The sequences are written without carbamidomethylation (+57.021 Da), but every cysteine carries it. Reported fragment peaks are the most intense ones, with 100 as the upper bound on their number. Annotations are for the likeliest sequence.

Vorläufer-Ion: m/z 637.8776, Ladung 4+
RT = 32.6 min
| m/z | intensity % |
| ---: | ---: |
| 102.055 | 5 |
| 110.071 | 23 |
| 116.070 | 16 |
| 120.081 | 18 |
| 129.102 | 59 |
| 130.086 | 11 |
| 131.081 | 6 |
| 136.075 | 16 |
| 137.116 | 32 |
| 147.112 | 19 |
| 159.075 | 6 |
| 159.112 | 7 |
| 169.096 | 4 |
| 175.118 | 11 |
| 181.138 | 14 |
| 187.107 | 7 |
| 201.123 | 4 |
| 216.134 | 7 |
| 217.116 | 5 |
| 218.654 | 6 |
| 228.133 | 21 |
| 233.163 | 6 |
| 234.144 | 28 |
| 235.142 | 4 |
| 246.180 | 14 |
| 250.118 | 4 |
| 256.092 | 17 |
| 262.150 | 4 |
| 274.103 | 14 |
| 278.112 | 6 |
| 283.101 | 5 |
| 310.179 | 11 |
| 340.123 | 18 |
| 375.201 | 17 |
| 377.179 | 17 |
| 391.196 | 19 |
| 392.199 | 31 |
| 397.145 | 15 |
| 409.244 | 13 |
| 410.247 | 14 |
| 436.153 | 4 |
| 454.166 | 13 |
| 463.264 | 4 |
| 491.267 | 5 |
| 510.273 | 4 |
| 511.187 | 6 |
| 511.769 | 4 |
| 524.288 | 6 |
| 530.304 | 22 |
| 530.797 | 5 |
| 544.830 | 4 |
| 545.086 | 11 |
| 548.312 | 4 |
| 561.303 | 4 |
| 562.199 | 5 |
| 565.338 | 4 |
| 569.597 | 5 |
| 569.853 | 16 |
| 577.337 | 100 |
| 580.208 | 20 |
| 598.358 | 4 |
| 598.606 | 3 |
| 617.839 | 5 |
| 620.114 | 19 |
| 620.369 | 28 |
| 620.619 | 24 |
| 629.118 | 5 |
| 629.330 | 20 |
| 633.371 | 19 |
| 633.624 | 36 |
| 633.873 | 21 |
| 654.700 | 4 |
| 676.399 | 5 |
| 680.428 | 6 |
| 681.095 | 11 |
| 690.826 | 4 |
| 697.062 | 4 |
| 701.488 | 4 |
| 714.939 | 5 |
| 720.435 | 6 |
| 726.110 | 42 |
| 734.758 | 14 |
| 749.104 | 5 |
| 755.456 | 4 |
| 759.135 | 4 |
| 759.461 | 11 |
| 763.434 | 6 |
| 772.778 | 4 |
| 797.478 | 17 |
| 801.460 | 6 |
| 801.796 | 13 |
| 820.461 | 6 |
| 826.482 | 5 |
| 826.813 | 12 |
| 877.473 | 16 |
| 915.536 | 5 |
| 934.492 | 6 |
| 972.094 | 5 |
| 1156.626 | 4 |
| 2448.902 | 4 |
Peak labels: y(1)-H2O (129.102), y(19)+++ (726.110), precursor-NH3++++ (633.624), y(2) (234.144), y(22)++++ M+1 (620.369), y(22)++++ M+2 (620.619), imm H (110.071), precursor-NH3++++ M+1 (633.873), y(1) (147.112), precursor-H2O++++ (633.371), y(22)++++ (620.114), y(21)+++ (797.478), b(3)-H2O (256.092), b(20)+++ (734.758), b(3) (274.103), b(22)+++ M+1 (801.796), y(22)+++ M+1 (826.813), y(1)-NH3 (130.086), y(2)-H2O (216.134), a(2) (131.081), b(22)+++ (801.460), y(18)+++ (680.428), b(2) (159.075), y(20)++++ (569.597), b(11)++ (617.839), y(22)+++ (826.482), y(2)-NH3 (217.116), imm E (102.055), y(6) (701.488), y(21)++++ (598.358), b(9)++ (511.769), y(20)+++ (759.135), b(10)++ (561.303), b(19)+++ (697.062), y(21)++++ M+1 (598.606)
Call: ASDVHEVRKVLGEKGKNIKIISK
Conf.: 0.99
Error: -1.9 ppm; Share of listed intensity explained: 41%; Backbone bonds with an ion: 13 of 22; Observed mass: 2547.481 Da; Residues whose order the peaks leave open: E6-K9, G12-N17, I18-K19

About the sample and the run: Species: Homo sapiens. The study combines limited proteolysis with SILAC to find proteins whose conformation differs between the non-tumorigenic breast epithelial cell line MCF-10A and the breast cancer cell line MCF-7. Lysates from the two labelled cell lines were mixed and digested either with proteinase K then trypsin, or with trypsin alone. MCF-7 versus MCF-7 mixes served as a null control. Conditions of this sample: material: cell lysate; method: SILAC, Q Exactive; silac pair: MCF-10A vs MCF-7. Enzymatic digestion was performed using trypsin. Note that fragmentation was by HCD.